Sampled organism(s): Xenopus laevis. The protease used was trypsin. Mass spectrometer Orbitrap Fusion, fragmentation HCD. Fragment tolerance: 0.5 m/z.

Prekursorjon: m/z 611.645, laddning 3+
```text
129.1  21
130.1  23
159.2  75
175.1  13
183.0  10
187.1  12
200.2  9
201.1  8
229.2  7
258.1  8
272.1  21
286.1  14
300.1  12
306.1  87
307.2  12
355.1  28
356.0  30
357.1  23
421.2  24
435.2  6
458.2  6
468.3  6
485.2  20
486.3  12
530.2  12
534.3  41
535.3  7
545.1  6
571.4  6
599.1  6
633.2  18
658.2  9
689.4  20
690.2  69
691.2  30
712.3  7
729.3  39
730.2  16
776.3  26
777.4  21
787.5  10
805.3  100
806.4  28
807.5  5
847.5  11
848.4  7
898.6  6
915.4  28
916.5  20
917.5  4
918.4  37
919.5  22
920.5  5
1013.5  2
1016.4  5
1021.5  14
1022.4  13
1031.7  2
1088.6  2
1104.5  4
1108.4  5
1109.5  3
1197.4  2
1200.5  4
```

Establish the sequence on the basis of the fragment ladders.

A neutral mass of 1831.913 Da follows from the precursor at m/z 611.645 with charge 3+.

y ions: C-terminus first, starting mass water plus a proton (19.018):
y1 175.1: +156.1 = R
y2 306.1: +131.0 = M
y3 421.2: +115.1 = D
y4 534.3: +113.1 = L/I
y5 633.2: +98.9 = V
y6 690.2: +57.0 = G
y7 805.3: +115.1 = D
y8 918.4: +113.1 = L/I
y9 1104.5: +186.1 = W
Subtracting the last y ion from MH+: 728.4 = a stretch of undetermined residues

Series: b; read from: N-terminus; start: a proton (1.007):
b2 200.2: +199.2 = a gap, perhaps A + K/Q
b 545.1: +344.9 = a stretch of undetermined residues
b 658.2: +113.1 = L/I
b 729.3: +71.1 = A
b 915.4: +186.1 = W
b 1200.5: +285.1 = a gap, perhaps E + R, or V + W

From these steps alone: [199.2][344.9]LAWLDGVLDMR. L stands for leucine or isoleucine, which have the same mass.

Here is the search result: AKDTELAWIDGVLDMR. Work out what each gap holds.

The gap of 199.2 is AK, calculated 199.132.
The gap of 344.9 is DTE, calculated 345.117.
Peptide mass: 1831.914 Da (calculated).

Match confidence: firm
What each peak is: 159.2 is imm(W); 175.1 is y1; 183.0 is b2-NH3; 200.2 is b2; 306.1 is y2; 421.2 is y3; 458.2 is b8++; 534.3 is y4; 535.3 is y4 iso1; 545.1 is b5; 633.2 is y5; 658.2 is b6; 690.2 is y6; 691.2 is y6 iso1; 712.3 is b7-NH3; 729.3 is b7; 730.2 is b7 iso1; 805.3 is y7; 806.4 is y7 iso1; 915.4 is b8; 916.5 is b8 iso1; 918.4 is y8; 919.5 is y8 iso1; 1104.5 is y9; 1200.5 is b11